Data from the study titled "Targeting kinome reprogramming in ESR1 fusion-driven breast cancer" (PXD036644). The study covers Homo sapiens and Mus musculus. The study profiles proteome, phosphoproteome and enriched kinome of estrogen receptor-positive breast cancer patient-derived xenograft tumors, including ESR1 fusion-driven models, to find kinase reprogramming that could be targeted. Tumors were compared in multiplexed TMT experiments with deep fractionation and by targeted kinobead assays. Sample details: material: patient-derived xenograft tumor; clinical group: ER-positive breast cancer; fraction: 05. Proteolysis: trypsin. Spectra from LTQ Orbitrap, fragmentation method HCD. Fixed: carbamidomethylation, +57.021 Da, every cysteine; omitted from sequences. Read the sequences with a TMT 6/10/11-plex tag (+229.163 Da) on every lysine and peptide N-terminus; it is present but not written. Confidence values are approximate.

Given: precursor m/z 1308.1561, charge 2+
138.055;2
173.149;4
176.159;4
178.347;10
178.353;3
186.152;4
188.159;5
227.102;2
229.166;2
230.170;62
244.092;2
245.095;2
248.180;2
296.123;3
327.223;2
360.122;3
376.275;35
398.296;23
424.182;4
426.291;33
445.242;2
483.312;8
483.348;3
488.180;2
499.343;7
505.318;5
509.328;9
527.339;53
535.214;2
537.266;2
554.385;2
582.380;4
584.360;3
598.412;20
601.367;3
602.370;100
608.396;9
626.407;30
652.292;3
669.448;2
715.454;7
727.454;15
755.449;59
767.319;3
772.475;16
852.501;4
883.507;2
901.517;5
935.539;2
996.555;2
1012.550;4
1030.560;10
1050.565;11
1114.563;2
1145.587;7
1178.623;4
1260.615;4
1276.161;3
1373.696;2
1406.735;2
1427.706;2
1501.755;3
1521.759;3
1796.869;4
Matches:
1. PVTVEPM(+15.99)DQLDDEEGLPEK - 98%
Modifications: oxidation on M7
Error: -4.3 ppm
Explained intensity: 88%
Fragment ions: int EP (227.102) | cleaved tag (230.170) | int DQ (244.092) | int PM(+15.99) (245.095) | b1 (327.223) | int PM(+15.99)D (360.122) | y1 (376.275) | a2 (398.296) | b2 (426.291) | int PM(+15.99)DQ (488.180) | a3 (499.343) | y2 (505.318) | b3-H2O (509.328) | b3 (527.339) | y3-H2O (584.360) | a4 (598.412) | y3 (602.370) | b4-H2O (608.396) | b4 (626.407) | y4 (715.454) | a5 (727.454) | b5 (755.449) | y5 (772.475) | b6 (852.501) | y6-H2O (883.507) | y6 (901.517) | b7-CH4SO (935.539) | y7-H2O (1012.550) | y7 (1030.560) | b8-CH4SO (1050.565) | b8 (1114.563) | y8 (1145.587) | b9-CH4SO (1178.623) | y9 (1260.615) | p-CH4SO^2+ (1276.161) | y10 (1373.696) | b11-CH4SO (1406.735) | y11 (1501.755) | b12-CH4SO (1521.759) | y14-CH4SO (1796.869)